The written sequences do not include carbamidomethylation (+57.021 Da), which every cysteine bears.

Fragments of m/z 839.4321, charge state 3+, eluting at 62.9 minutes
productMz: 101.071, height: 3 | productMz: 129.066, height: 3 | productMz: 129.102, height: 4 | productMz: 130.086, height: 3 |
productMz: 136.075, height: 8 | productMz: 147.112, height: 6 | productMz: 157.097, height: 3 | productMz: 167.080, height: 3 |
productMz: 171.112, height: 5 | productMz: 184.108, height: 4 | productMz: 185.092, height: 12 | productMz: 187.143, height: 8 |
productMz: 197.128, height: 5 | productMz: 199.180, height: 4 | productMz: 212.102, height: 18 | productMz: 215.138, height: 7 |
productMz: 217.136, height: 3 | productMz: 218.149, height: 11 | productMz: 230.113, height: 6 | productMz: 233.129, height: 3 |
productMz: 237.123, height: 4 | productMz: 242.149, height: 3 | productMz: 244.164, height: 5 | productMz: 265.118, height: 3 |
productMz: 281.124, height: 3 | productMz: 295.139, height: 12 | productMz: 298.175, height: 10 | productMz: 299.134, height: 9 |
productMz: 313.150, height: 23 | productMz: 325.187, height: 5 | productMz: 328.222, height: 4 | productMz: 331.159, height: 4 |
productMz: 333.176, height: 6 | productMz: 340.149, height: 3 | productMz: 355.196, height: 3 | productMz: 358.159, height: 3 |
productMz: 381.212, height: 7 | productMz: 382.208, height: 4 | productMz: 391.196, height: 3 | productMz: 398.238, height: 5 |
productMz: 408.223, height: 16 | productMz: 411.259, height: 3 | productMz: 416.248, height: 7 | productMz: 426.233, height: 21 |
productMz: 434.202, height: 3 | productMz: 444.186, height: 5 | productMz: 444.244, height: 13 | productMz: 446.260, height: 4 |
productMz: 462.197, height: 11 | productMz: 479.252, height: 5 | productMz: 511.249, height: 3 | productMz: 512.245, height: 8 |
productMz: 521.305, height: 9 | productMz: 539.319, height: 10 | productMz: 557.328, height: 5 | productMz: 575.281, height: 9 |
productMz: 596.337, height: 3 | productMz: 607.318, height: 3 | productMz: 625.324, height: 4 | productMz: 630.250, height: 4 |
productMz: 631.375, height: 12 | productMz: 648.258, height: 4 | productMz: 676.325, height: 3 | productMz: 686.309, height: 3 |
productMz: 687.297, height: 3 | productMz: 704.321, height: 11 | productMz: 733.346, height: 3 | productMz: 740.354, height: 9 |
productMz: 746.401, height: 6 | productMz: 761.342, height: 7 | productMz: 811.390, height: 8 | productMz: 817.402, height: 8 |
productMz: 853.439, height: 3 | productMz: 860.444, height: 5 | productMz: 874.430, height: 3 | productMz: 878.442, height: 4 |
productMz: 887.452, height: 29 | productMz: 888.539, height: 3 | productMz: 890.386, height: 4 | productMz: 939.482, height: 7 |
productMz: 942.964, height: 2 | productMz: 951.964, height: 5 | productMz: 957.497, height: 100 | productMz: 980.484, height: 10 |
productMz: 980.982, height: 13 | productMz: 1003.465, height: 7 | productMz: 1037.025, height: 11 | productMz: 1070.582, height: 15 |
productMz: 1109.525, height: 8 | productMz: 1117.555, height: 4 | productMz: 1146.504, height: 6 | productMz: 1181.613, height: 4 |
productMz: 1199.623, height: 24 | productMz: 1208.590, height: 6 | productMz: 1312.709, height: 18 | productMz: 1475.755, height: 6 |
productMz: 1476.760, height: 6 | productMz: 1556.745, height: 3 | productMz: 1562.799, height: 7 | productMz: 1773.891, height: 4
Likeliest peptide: GATTLLGEPNSYIEIPNDGKLDAK - 99%
Modified residues: none; Formula: C110H178N28O39; Monoisotopic mass: 2515.2806 Da; Precursor error: -2.4 ppm; Cleavages seen: 19 of 23; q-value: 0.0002; Neutral mass: 2515.274 Da; Order taken from the database: G1-A2, P9-N10, S11-Y12, G19-K20
Fragment matches: 147.112 -> y1+ | 218.149 -> y2+ | 333.176 -> y3+ | 446.260 -> y4+ | 631.375 -> y6+ | 746.401 -> y7+ | 860.444 -> y8+ | 957.497 -> y9+ | 479.252 -> y9++ | 1070.582 -> y10+ | 1199.623 -> y11+ | 1312.709 -> y12+ | 1562.799 -> y14+ | 1773.891 -> y16+ | 887.452 -> y16++ | 951.964 -> y17++ | 980.484 -> y18++ | 1037.025 -> y19++ | 129.066 -> b2+ | 230.113 -> b3+ | 331.159 -> b4+ | 444.244 -> b5+ | 557.328 -> b6+ | 129.102 -> y1-H2O+ | 130.086 -> y1-NH3+ | 939.482 -> y9-H2O+ | 1181.613 -> y11-H2O+ | 878.442 -> y16-H2O++ | 942.964 -> y17-H2O++ | 212.102 -> b3-H2O+ | 313.150 -> b4-H2O+ | 426.233 -> b5-H2O+ | 539.319 -> b6-H2O+ | 596.337 -> b7-H2O+ | 101.071 -> a2+ | 416.248 -> a5+ | 171.112 -> internal LG | 187.143 -> internal TL-CO | 197.128 -> internal TL-H2O | 215.138 -> internal TL | 281.124 -> internal PNS-H2O | 299.134 -> internal PNS | 325.187 -> internal IPN | 328.222 -> internal TLL | 462.197 -> internal PNSY | 512.245 -> internal PNDGK | 575.281 -> internal PNSYI | 625.324 -> internal PNDGKL | 704.321 -> internal PNSYIE | 136.075 -> immonium Y | 980.982 -> y18++ 13C

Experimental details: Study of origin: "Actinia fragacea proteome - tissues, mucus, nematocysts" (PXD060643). Source organism: Actinia fragacea. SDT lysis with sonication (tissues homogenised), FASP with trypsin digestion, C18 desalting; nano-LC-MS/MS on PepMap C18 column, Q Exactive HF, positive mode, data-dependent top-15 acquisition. Conditions of this sample: material: nematocysts; extract: SDT buffer protein extract, trypsin digest. For digestion, trypsin was used. The instrument used was Q Exactive HF.